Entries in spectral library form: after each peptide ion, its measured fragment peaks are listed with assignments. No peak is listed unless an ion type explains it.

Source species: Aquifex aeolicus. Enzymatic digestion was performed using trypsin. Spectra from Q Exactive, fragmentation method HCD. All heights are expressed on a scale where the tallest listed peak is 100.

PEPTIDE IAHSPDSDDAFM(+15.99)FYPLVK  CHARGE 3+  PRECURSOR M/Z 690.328
(1156.491, 31%) [b11]
(1009.420, 82%) [b10]
(938.376, 36%) [b9]
(913.485, 61%) [y7]
(849.486, 34%) [y7-CH4SO]
(766.449, 88%) [y6]
(619.383, 40%) [y5]
(469.697, 24%) [b9^2+]
(456.319, 100%) [y4]
(409.220, 28%) [b4]
(322.187, 83%) [b3]
(310.212, 21%) [PLV internal]
(246.181, 25%) [y2]
Confidence: 99%

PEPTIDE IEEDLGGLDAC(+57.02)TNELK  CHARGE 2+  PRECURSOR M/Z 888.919
(1534.707, 15%) [y14]
(1517.675, 2%) [y14-NH3]
(1516.694, 4%) [y14-H2O]
(1405.661, 14%) [y13]
(1290.635, 19%) [y12]
(1177.551, 100%) [y11]
(1160.524, 4%) [y11-NH3]
(1159.538, 4%) [y11-H2O]
(1120.528, 32%) [y10]
(1063.507, 12%) [y9]
(950.423, 39%) [y8]
(835.399, 20%) [y7]
(764.359, 16%) [y6]
(714.332, 5%) [b7]
(696.317, 2%) [b7-H2O]
(657.315, 3%) [b6]
(639.299, 2%) [b6-H2O]
(604.330, 11%) [y5]
(600.286, 4%) [b5]
(572.292, 12%) [a5]
(503.283, 8%) [y4]
(487.203, 33%) [b4]
(486.256, 2%) [y4-NH3]
(469.193, 7%) [b4-H2O]
(459.208, 4%) [a4]
(389.240, 3%) [y3]
(374.119, 13%) [EED internal]
(372.175, 9%) [b3]
(371.227, 3%) [y3-H2O]
(358.161, 5%) [EDL internal]
(356.109, 11%) [EED-H2O internal]
(343.160, 3%) [DLGG internal]
(340.149, 3%) [EDL-H2O internal]
(260.196, 6%) [y2]
(259.092, 5%) [EE internal]
(245.077, 8%) [ED internal]
(243.134, 45%) [b2]
(241.082, 3%) [EE-H2O internal]
(229.118, 4%) [DL internal]
(228.133, 2%) [LGG internal]
(227.067, 2%) [ED-H2O internal]
(215.139, 25%) [a2]
(201.123, 2%) [DL-CO internal]
Confidence: 99%

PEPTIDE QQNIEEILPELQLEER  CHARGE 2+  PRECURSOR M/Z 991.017
(1724.903, 13%) [y14]
(1707.880, 2%) [y14-NH3]
(1610.862, 8%) [y13]
(1497.778, 32%) [y12]
(1479.771, 3%) [y12-H2O]
(1368.736, 20%) [y11]
(1350.727, 2%) [y11-H2O]
(1239.694, 18%) [y10]
(1126.609, 45%) [y9]
(1013.524, 100%) [y8]
(996.504, 3%) [y8-NH3]
(982.009, 27%) [precursor-H2O^2+]
(968.503, 3%) [b8]
(950.498, 5%) [b8-H2O]
(916.477, 3%) [y7]
(855.419, 5%) [b7]
(838.397, 7%) [b7-NH3]
(837.409, 4%) [b7-H2O]
(787.429, 6%) [y6]
(742.336, 5%) [b6]
(725.310, 12%) [b6-NH3]
(724.323, 5%) [b6-H2O]
(674.344, 4%) [y5]
(613.293, 4%) [b5]
(596.268, 11%) [b5-NH3]
(595.284, 4%) [b5-H2O]
(546.289, 4%) [y4]
(486.216, 3%) [NIEE internal]
(484.250, 6%) [b4]
(467.224, 25%) [b4-NH3]
(466.239, 8%) [b4-H2O]
(456.257, 2%) [a4]
(433.205, 2%) [y3]
(372.175, 5%) [IEE internal]
(371.166, 8%) [b3]
(357.176, 2%) [NIE internal]
(354.139, 22%) [b3-NH3]
(353.155, 6%) [b3-H2O]
(304.161, 6%) [y2]
(259.092, 2%) [EE internal]
(257.124, 11%) [b2]
(243.133, 2%) [IE internal]
(240.097, 10%) [b2-NH3]
(239.113, 6%) [b2-H2O]
(228.133, 2%) [NI internal]
(200.139, 3%) [NI-CO internal]
(175.119, 4%) [y1]
Confidence: 99%

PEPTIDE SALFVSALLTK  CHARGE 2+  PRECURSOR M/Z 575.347
(991.618, 22%) [y9]
(878.534, 91%) [y8]
(860.518, 4%) [y8-H2O]
(731.466, 100%) [y7]
(713.456, 5%) [y7-H2O]
(632.397, 74%) [y6]
(545.366, 17%) [y5]
(518.298, 13%) [b5]
(500.284, 5%) [b5-H2O]
(490.300, 6%) [a5]
(474.331, 11%) [y4]
(419.230, 14%) [b4]
(405.213, 4%) [FVSA internal]
(391.236, 7%) [a4]
(385.244, 12%) [SALL internal]
(371.229, 11%) [VSAL internal]
(361.244, 22%) [y3]
(343.235, 7%) [y3-H2O]
(272.160, 80%) [b3]
(261.159, 23%) [LF internal]
(258.145, 7%) [VSA internal]
(254.150, 5%) [b3-H2O]
(248.161, 21%) [y2]
(247.146, 7%) [FV internal]
(240.133, 5%) [VSA-H2O internal]
(233.165, 35%) [LF-CO internal]
(219.149, 10%) [FV-CO internal]
(215.139, 21%) [LT internal]
(197.129, 9%) [LT-H2O internal]
(187.108, 4%) [VS internal]
(185.129, 8%) [AL internal]
(159.076, 50%) [b2]
(157.134, 11%) [AL-CO internal]
Confidence: 99%

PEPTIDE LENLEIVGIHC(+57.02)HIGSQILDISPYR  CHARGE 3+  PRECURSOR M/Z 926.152
(1267.657, 33%) [y22^2+]
(1248.662, 66%) [y11]
(1210.639, 36%) [y21^2+]
(1154.101, 56%) [y20^2+]
(1090.085, 84%) [y19^2+ isotope]
(1089.576, 52%) [y19^2+]
(1033.035, 73%) [y18^2+]
(983.501, 87%) [y17^2+]
(898.446, 45%) [y15^2+]
(863.460, 44%) [y7]
(750.377, 33%) [y6]
(635.351, 55%) [y5]
(599.302, 32%) [b5]
(522.267, 25%) [y4]
(470.261, 25%) [b4]
(357.177, 100%) [b3]
(243.132, 70%) [b2]
(215.139, 49%) [a2]
(175.118, 28%) [y1]
Confidence: 99%